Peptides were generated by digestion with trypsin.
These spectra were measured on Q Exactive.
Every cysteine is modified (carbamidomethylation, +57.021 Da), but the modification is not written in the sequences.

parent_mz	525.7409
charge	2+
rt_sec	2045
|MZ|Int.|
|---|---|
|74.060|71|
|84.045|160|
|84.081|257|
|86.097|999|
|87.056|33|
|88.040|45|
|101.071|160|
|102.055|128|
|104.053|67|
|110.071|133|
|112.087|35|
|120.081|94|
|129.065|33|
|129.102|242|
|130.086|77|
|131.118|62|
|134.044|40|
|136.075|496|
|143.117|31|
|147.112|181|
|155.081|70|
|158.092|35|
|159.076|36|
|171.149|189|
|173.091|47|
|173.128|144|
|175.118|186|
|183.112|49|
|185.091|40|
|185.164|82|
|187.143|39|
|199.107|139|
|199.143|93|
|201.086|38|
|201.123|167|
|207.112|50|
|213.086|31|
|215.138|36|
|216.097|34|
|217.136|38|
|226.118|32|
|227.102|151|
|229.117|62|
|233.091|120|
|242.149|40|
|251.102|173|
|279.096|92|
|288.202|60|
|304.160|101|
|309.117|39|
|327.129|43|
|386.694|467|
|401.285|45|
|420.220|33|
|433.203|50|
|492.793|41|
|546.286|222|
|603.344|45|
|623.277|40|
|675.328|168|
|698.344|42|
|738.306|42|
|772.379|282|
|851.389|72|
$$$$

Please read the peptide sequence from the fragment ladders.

With a charge of 2+, the precursor at m/z 525.7409 amounts to 1049.467 Da as a neutral molecule.

We read the y series from the C-terminus, starting from water plus a proton (19.018):
y1 175.118: +156.100 = R
y2 304.160: +129.042 = E
y3 433.203: +129.043 = E
y4 546.286: +113.083 = L/I
y5 675.328: +129.042 = E
y6 772.379: +97.051 = P
Remaining mass between the last y ion and MH+: 278.10 = maybe D + Y, or F + M, or M + M(+15.99); order not shown

What the steps support is {278.10}PELEER; they leave the rest open. Leu and Ile weigh the same, so both are written L.

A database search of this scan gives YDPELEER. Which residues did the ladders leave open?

YD weighs 278.090, for the gap of 278.10.
Its calculated mass is 1049.467 Da, and the precursor gives 1049.467.

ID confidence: very strong
Matched peaks: immonium L/I 86.10 | immonium Y 136.08 | y6++ 386.69 | y6+ 772.38 | y4+ 546.29 | y1+ 175.12 | a2+ 251.10 | y5+ 675.33 | immonium E-H2O 84.05 | internal PE 227.10 | internal PE-CO 199.11 | immonium E 102.06 | y2+ 304.16 | b2+ 279.10 | y3+ 433.20 | immonium D 88.04 | internal DP-CO 185.09 | immonium R-NH3 112.09 | y1-NH3+ 158.09 | internal DP 213.09